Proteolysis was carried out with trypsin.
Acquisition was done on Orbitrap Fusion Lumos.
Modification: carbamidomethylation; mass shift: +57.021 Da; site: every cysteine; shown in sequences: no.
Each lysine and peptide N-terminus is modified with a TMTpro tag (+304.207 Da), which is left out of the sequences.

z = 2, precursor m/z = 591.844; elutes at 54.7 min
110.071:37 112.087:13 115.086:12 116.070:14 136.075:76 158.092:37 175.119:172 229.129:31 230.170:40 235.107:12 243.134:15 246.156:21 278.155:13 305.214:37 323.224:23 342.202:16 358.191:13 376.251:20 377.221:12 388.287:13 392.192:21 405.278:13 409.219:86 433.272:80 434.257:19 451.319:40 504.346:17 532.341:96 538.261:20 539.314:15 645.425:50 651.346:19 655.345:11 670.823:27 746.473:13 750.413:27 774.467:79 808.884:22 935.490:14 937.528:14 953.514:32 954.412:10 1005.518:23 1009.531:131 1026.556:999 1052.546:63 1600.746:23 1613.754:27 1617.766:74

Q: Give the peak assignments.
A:
y1: 175.119
y2: 246.156
y3: 409.219
y4: 538.261
y5: 651.346
y6: 750.413
b1: 433.272
b2: 532.341
b3: 645.425
b4: 774.467
b5: 937.528
y1-NH3: 158.092
y2-NH3: 229.129
y3-NH3: 392.192
a1: 405.278
a2: 504.346
a4: 746.473
int VIE: 342.202
immonium R-NH3: 112.087
immonium Y: 136.075
cleaved tag: 305.214

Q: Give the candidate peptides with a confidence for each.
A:
#1 QVIEYAR, probability 99%

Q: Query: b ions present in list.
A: b1, b2, b3, b4 and b5.

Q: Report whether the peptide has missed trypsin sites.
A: Missed sites: 0.

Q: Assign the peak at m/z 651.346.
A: m/z 651.346 represents y5, namely the last 5 residues (IEYAR), charge 1+.

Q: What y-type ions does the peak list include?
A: y1, y2, y3, y4, y5 and y6.